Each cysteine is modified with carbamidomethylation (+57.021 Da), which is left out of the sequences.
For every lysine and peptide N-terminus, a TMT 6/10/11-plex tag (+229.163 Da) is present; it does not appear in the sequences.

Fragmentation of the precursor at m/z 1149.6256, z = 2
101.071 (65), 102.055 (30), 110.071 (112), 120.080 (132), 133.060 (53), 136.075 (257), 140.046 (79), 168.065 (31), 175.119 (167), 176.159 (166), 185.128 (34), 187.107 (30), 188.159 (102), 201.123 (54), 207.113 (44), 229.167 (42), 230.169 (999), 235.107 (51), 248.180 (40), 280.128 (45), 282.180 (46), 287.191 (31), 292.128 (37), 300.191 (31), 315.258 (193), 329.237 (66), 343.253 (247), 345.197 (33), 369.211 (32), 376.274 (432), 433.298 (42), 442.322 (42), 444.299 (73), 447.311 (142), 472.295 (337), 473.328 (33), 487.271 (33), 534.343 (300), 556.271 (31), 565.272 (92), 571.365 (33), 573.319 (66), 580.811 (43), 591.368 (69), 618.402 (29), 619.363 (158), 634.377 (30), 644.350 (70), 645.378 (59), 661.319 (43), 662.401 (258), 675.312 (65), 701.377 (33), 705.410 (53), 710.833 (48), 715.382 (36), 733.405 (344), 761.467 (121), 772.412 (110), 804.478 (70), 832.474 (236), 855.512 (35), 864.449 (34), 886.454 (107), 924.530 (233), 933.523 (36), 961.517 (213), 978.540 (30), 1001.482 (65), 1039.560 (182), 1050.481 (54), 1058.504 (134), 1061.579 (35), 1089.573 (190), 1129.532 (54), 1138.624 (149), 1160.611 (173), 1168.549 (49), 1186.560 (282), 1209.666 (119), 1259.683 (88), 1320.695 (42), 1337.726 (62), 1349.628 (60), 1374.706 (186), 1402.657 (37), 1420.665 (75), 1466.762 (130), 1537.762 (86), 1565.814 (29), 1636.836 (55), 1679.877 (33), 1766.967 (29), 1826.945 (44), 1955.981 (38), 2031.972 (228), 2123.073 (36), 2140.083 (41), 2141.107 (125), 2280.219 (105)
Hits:
1. IEFNVEQAVDYVQSAK	99%
PTMs: only the fixed ones | Monoisotopic mass: 2297.2309 Da | Precursor mass error: +2.5 ppm | Bonds covered: 15 of 15 | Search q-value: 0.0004
Fragment assignments:
* 101.071 = Q immonium
* 102.055 = E immonium
* 120.080 = F immonium
* 136.075 = Y immonium
* 230.169 = cleaved tag
* 315.258 = a1
* 343.253 = b1
* 376.274 = y1
* 444.299 = a2
* 447.311 = y2
* 472.295 = b2
* 534.343 = y3
* 591.368 = a3
* 619.363 = b3
* 645.378 = y4-NH3
* 662.401 = y4
* 705.410 = a4
* 733.405 = b4
* 761.467 = y5
* 804.478 = a5
* 832.474 = b5
* 924.530 = y6
* 933.523 = a6
* 961.517 = b6
* 1039.560 = y7
* 1061.579 = a7
* 1089.573 = b7
* 1138.624 = y8
* 1160.611 = b8
* 1209.666 = y9
* 1259.683 = b9
* 1320.695 = y10-NH3
* 1337.726 = y10
* 1374.706 = b10
* 1466.762 = y11
* 1537.762 = b11
* 1636.836 = b12
* 1679.877 = y13
* 1826.945 = y14
* 1955.981 = y15

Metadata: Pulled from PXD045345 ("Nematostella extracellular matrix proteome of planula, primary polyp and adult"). Sample species: Nematostella vectensis. Sample details: material: decellularized mesoglea (extracellular matrix). Protease used: trypsin. The instrument was Q Exactive.